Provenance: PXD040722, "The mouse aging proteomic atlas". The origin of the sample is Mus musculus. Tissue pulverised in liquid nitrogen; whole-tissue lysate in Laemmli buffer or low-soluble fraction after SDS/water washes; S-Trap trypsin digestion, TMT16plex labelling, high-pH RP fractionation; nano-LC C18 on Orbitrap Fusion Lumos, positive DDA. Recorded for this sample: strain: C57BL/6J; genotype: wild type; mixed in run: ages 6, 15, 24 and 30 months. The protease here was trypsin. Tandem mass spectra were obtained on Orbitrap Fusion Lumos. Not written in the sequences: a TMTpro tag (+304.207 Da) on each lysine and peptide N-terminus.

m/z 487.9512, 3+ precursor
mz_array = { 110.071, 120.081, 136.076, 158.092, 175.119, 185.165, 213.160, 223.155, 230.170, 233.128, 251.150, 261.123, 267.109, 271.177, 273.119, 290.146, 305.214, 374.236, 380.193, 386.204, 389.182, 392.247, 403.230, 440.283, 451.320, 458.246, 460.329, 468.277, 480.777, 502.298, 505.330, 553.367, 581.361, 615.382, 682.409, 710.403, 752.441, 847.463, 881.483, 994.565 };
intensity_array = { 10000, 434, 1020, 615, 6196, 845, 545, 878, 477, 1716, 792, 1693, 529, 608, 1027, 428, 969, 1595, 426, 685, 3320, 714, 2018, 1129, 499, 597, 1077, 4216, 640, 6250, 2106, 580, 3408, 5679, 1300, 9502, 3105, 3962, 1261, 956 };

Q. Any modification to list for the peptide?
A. No.

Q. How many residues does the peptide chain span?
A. The peptide has 9 residues.

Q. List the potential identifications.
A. YLEHLVIDR [very high, 99%]

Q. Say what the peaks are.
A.
- 110.071: H immonium
- 710.403: b3
- 502.298: y4
- 175.119: y1
- 615.382: y5
- 468.277: b1
- 847.463: b4
- 581.361: b2
- 752.441: y6
- 403.230: y3
- 682.409: a3
- 881.483: y7
- 440.283: a1
- 273.119: y2-17
- 136.076: Y immonium
- 305.214: cleaved tag
- 994.565: y8
- 223.155: internal HL-28
- 185.165: internal LV-28
- 251.150: internal HL
- 386.204: y3-17
- 480.777: b5(2+)
- 158.092: y1-17
- 553.367: a2
- 213.160: internal LV
- 267.109: internal EH
- 290.146: y2
- 380.193: internal LEH

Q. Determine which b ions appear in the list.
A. b1, b2, b3, b4 and b5.

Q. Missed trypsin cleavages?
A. Count: 0.

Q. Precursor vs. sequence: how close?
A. +0.4 ppm, based on a calculated m/z of 487.9510.